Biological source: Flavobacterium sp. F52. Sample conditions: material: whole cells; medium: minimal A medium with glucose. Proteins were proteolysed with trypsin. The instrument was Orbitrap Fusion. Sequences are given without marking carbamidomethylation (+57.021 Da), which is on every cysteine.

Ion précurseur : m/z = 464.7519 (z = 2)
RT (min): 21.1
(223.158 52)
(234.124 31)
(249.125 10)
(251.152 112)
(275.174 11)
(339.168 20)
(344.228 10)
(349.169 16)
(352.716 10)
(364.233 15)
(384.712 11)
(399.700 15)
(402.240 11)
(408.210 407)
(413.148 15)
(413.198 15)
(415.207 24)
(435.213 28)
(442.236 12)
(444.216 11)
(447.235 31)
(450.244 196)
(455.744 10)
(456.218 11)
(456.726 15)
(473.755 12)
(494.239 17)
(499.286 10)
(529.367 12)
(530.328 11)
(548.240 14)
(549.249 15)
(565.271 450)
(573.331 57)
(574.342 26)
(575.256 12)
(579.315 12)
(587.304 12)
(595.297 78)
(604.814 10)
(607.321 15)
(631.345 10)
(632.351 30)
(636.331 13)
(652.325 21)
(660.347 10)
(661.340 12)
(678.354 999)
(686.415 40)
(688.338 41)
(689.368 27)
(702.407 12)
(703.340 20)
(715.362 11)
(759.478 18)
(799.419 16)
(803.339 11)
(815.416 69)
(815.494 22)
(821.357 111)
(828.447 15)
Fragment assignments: y4 494.239, y5 +A 565.271, y6 +L 678.354, y7 +H 815.416, y7²⁺ 408.210, b2 +IH 251.152, b3 +L 364.233, b6 +AGD 607.321, y5-NH3 548.240, y6-H2O 660.347, y6-NH3 661.340, y7-NH3²⁺ 399.700, a2 223.158, precursor-H2O²⁺ 455.744
Candidate sequences:
* IHLAGDFR [about even, 40%]
* HILAGDFR [less likely, 35%]
Precursor neutral mass: 927.489 Da